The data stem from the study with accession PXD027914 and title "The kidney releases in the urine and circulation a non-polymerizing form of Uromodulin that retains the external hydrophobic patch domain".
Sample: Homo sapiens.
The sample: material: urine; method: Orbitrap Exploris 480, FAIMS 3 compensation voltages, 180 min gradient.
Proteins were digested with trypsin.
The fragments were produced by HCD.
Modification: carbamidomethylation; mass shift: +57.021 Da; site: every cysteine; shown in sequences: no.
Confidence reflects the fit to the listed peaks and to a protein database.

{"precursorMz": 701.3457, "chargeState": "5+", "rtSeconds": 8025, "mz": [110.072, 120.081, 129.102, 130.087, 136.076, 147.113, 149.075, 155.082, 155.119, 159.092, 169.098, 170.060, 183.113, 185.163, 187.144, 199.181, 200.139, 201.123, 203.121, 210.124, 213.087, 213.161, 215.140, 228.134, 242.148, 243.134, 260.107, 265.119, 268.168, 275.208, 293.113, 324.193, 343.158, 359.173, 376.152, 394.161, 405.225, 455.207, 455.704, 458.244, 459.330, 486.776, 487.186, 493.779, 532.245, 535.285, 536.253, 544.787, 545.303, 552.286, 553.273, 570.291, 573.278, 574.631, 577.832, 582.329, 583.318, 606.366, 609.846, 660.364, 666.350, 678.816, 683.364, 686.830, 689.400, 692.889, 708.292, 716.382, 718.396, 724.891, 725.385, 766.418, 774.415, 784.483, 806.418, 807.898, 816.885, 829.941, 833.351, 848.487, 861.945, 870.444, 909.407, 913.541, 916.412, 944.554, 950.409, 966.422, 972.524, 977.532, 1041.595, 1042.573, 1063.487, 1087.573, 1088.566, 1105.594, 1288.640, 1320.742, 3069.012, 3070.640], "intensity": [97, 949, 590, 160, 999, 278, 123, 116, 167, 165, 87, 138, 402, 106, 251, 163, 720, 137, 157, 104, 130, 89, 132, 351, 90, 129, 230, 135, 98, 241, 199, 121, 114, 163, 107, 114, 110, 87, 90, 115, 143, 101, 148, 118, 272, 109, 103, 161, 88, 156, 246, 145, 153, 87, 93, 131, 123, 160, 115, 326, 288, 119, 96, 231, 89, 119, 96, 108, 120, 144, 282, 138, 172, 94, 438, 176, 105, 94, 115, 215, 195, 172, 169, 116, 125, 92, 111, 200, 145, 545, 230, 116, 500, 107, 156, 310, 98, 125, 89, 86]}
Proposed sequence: QVLDNLTM[Oxidation]EKSDLEMQYETLQEELM[Oxidation]ALKK (80%) or QVLDNLTMEKSDLEM[Oxidation]QYETLQEELM[Oxidation]ALKK (20%)
Species: Homo sapiens
Precursor neutral mass: 3501.692 Da
Assigned peaks (first sequence):
147.11 y1 +K
275.21 y2 +K
459.33 y4 +AL
606.37 y5 +M[Oxidation]
848.49 y7 +EL
977.53 y8 +E
1105.59 y9 +Q
609.85 y10++ +L
660.36 y11++ +T
724.89 y12++ +E
806.42 y13++ +Y
870.44 y14++ +Q
228.13 b2 +QV
570.29 b5 +LDN
683.36 b6 +L
816.89 b14++
129.10 y1-H2O
130.09 y1-NH3
913.54 y8-CH4SO
1041.60 y9-CH4SO
1087.57 y9-H2O
1088.57 y9-NH3
544.79 y9-NH3++
692.89 y12-CH4SO++
716.38 y12-NH3++
774.42 y13-CH4SO++
861.95 y14-NH3++
210.12 b2-H2O
324.19 b3-NH3
552.29 b5-H2O
666.35 b6-NH3
766.42 b7-H2O
686.83 b12-H2O++
807.90 b14-H2O++
200.14 a2
185.16 internal VL-CO
187.14 internal LT-CO
213.16 internal VL
215.14 internal LT
242.15 internal LQ
243.13 internal LE
260.11 internal MQ
265.12 internal YE-CO
293.11 internal YE
343.16 internal LDN
376.15 internal YET-H2O
394.16 internal YET
136.08 imm(Y)